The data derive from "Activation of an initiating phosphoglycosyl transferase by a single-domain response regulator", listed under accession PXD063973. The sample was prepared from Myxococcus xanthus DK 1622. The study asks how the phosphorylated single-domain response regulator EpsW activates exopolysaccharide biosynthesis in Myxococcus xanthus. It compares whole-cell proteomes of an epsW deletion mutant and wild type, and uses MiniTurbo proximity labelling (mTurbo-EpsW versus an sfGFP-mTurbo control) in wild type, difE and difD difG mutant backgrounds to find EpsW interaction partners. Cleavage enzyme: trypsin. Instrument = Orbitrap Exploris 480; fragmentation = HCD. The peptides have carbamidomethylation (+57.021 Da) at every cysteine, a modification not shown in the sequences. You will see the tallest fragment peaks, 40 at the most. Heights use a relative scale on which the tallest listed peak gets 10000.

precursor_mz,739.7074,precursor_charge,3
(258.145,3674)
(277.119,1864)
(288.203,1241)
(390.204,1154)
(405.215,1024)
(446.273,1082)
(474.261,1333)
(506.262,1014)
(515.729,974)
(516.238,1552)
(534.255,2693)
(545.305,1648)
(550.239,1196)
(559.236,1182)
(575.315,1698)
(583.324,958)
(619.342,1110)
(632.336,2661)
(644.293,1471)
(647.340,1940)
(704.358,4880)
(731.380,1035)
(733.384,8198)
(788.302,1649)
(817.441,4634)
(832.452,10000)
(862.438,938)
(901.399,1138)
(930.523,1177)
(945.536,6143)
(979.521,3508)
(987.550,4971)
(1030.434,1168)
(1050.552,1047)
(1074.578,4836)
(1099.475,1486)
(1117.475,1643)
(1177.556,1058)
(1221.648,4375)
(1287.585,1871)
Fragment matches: 288.20 = y2+ +LR, 446.27 = y4+ +SA, 575.32 = y5+ +E, 704.36 = y6+ +E, 817.44 = y7+ +I, 930.52 = y8+ +L, 987.55 = y9+ +G, 901.40 = b9+, 1030.43 = b10+ +E, 515.73 = b10++, 1117.48 = b11+ +S, 559.24 = b11++, 1287.59 = b13+ +LG, 644.29 = b13++, 1099.48 = b11-H2O+, 550.24 = b11-H2O++, 258.15 = internal SLG
Sequences that fit:
1) DAGRSDADLESLGLIEESALR, 99%
Calculated mass: 2216.0921 Da | Protein match: histidine kinase (hsfB, Q1D1F8) | Precursor neutral mass: 2216.100 Da | Order not fixed by the main ion series: D1-L9, S18-A19, L20-R21